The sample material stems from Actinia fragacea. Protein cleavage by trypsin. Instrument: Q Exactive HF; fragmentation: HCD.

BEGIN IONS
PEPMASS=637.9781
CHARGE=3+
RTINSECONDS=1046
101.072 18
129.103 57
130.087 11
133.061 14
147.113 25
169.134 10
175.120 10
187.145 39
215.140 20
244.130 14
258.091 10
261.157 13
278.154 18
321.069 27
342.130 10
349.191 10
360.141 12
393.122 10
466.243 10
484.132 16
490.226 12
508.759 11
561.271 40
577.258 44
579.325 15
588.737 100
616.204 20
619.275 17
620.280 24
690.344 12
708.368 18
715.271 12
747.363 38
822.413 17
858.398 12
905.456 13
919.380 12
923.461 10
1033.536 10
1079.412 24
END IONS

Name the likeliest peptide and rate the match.
TINHLENTNQGLSNDKN (99%)

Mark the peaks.
101.072,imm Q
133.061,y1
187.145,a2
215.140,b2
244.130,y2-17
261.157,y2
466.243,b4
490.226,y4
577.258,y5
579.325,b5
690.344,y6
708.368,b6
747.363,y7
822.413,b7
858.398,y8-17
905.456,b8-18
923.461,b8

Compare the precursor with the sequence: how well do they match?
The calculated m/z comes out at 637.9767, for an error of +2.2 ppm.

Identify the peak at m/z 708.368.
That's b6 at m/z 708.368, in other words the first 6 residues (TINHLE), charge 1+.

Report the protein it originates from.
Major antigen-like (LOC116302485, A0A6P8ILG1, Actinia tenebrosa), residues 2460 to 2476.

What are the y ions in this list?
y1, y2, y4, y5, y6 and y7.